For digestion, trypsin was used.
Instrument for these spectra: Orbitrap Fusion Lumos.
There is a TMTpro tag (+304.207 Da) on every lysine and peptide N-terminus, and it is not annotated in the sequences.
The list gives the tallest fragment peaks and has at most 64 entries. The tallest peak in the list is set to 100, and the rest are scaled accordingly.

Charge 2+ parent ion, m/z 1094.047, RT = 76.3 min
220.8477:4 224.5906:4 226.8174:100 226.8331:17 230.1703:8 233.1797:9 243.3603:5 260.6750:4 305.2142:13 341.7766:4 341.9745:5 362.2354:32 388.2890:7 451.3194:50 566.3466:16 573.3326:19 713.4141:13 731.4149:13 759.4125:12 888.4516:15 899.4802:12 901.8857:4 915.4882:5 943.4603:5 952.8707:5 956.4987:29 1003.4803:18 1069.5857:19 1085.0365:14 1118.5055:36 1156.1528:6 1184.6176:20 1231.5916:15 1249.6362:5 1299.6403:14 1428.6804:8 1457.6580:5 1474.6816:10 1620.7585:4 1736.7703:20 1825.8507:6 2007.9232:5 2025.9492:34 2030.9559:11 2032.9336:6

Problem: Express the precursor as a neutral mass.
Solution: The calculation (m/z − 1.00728) × 2 returns 2186.079 Da.

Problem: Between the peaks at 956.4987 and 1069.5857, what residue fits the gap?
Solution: Measured gap 113.0870 versus residue mass 113.0841: a match to leucine or isoleucine (L/I).

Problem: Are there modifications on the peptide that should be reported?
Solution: No reportable modification.

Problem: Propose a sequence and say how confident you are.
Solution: GPNWEDDLGGEFDK
Posterior probability: 0.99
Alternative assignments: none close

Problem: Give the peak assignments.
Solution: 305.2142 [intact tag], 362.2354 [b1], 451.3194 [y1], 566.3466 [y2], 573.3326 [b3], 713.4141 [y3], 731.4149 [a4], 759.4125 [b4], 888.4516 [b5], 899.4802 [y5], 956.4987 [y6], 1003.4803 [b6], 1069.5857 [y7], 1085.0365 [parent-H2O(2+)], 1118.5055 [b7], 1184.6176 [y8], 1231.5916 [b8], 1299.6403 [y9], 1428.6804 [y10], 1457.6580 [b11-NH3], 1474.6816 [b11], 1736.7703 [b13], 1825.8507 [y13]

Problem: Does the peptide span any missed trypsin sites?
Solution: Missed cleavages: none.

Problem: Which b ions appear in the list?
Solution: b1, b3, b4, b5, b6, b7, b8, b11 and b13.

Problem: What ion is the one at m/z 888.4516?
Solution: Ion: b5. m/z: 888.4516. Corresponds to the first 5 residues (GPNWE), charge 1+.